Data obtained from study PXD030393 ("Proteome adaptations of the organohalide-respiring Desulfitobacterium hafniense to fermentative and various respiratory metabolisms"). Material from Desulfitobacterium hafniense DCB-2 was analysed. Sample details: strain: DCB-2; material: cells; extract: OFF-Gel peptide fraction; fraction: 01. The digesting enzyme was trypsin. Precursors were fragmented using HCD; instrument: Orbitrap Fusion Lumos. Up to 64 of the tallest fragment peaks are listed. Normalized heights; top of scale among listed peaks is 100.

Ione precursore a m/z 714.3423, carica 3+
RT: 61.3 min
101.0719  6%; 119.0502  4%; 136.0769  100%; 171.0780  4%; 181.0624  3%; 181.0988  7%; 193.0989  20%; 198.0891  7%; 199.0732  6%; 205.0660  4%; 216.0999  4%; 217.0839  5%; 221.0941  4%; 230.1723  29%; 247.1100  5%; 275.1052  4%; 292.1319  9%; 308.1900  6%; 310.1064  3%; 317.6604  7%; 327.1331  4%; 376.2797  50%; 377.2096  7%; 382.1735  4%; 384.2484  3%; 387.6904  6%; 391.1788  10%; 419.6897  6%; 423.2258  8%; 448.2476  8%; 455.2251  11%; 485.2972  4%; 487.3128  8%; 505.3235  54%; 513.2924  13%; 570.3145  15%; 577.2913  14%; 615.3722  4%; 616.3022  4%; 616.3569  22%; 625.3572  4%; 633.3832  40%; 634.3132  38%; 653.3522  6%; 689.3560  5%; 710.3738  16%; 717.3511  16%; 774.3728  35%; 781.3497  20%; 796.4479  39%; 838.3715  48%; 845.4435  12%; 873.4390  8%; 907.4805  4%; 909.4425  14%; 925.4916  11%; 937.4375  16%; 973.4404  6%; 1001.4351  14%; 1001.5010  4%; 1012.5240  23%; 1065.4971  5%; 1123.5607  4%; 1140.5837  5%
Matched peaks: imm(Q) 101.07, imm(Y) 136.08, internal GY-CO 193.10, internal QS-H2O 198.09, internal SE-H2O 199.07, internal GM[Oxidation] 205.07, internal QS 216.10, internal SE 217.08, internal GY 221.09, tag ion 230.17, internal YQ 292.13, y3-H2O(2+) 308.19, y1 376.28, b1 377.21, b2-CH4SO 384.25, b2 448.25, y2-H2O 487.31, y2 505.32, b3-CH4SO 513.29, b4-CH4SO 570.31, b3 577.29, y3-H2O 615.37, b4-H2O 616.30, y3-NH3 616.36, y3 633.38, b4 634.31, b5-CH4SO 717.35, b6-CH4SO 774.37, b5 781.35, y4 796.45, b6 838.37, y5-H2O 907.48, y5 925.49, b7-CH4SO 937.44, a7 973.44, b7 1001.44, y6 1012.52, b8-CH4SO 1065.50, y7-NH3 1123.56, y7 1140.58
Putative peptide: [TMT6plex]-M[Oxidation]AEGM[Oxidation]GYQSEYQEK[TMT6plex] - very high, 99%
Modified residues: a TMT 6/10/11-plex tag on the N-terminus, oxidation on M1, oxidation on M5 and a TMT 6/10/11-plex tag on K14
Elemental formula: C85[13C]8H143N19[15N]2O32S2
Error: +9.0 ppm
Bond coverage: 13 of 13
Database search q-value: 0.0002
Observed mass: 2140.005 Da
Order not shown by the fragments: none